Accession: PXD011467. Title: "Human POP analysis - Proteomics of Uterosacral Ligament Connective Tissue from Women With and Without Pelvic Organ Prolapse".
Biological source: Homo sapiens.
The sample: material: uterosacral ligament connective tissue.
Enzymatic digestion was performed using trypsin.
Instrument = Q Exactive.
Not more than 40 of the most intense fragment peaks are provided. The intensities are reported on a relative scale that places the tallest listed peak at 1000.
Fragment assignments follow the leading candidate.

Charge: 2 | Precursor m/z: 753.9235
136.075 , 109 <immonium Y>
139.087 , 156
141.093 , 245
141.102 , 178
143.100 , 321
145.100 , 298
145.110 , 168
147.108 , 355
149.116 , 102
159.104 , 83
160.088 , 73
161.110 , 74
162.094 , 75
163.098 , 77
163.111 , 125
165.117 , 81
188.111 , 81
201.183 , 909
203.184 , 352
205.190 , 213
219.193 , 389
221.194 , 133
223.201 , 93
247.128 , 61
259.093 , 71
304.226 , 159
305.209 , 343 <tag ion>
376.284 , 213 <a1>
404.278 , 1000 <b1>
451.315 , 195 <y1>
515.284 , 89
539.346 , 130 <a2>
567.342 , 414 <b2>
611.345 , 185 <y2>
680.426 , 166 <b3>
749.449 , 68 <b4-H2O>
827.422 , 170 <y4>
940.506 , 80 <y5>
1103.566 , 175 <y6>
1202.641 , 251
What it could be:
1. (itraq8)-VYLSEC(cam)K(itraq8) | 0.99
Elemental formula: C53[13C]14H111N15[15N]2O19S; Theoretical neutral mass: 1505.8373 Da; Error: -3.2 ppm; Backbone bonds with an ion: 5 of 6; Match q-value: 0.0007; From protein: Plasminogen (PLG, P00747); Location: 98-104; Species: Homo sapiens; Order not shown by the fragments: S4-E5